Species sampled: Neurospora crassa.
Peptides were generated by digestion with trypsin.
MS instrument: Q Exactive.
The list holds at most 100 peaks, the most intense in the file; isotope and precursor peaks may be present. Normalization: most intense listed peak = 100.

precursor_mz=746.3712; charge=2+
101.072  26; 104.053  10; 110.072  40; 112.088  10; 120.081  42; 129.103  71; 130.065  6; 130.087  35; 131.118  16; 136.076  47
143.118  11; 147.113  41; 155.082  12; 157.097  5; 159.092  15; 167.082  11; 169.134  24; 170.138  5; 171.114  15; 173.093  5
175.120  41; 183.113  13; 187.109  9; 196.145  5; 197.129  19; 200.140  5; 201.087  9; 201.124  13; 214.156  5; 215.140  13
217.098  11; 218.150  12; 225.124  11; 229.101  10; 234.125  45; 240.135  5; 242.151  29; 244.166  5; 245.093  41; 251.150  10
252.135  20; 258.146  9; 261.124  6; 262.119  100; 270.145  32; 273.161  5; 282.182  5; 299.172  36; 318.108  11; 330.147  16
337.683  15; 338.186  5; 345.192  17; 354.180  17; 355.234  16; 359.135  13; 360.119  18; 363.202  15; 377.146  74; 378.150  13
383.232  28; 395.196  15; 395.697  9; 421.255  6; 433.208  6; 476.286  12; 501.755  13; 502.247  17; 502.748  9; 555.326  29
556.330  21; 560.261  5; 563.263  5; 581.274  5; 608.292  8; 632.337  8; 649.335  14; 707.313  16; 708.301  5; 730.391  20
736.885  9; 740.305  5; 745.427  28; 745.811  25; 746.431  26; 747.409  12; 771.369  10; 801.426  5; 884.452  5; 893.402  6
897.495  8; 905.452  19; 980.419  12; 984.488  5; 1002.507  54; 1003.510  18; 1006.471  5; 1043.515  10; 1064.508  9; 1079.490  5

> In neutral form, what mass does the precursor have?
Mass (neutral) 1490.728 Da, computed as (m/z − 1.00728) × 2.

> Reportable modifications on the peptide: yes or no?
No modifications to list.

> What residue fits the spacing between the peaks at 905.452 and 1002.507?
Spacing 97.055 -> proline (P), residue mass 97.053.

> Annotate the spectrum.
262.119,b2
377.146,b3
129.103,y1-H2O
1002.507,y10
234.125,a2
120.081,F immonium
245.093,b2-NH3
147.113,y1
130.087,y1-NH3
101.072,Q immonium
905.452,y9
360.119,b3-NH3
1003.510,y10+i
354.180,PGAQ internal
649.335,y6
359.135,b3-H2O
501.755,y10^2
378.150,b3+i
104.053,M immonium
984.488,y10-H2O

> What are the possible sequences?
NFDLPGAQGNTMVK
Assignment confidence: 0.90

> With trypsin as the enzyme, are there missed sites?
No site was missed.

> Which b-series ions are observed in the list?
b2 and b3.

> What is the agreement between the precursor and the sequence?
Since the calculated m/z is 746.3667, the error works out to +6.1 ppm.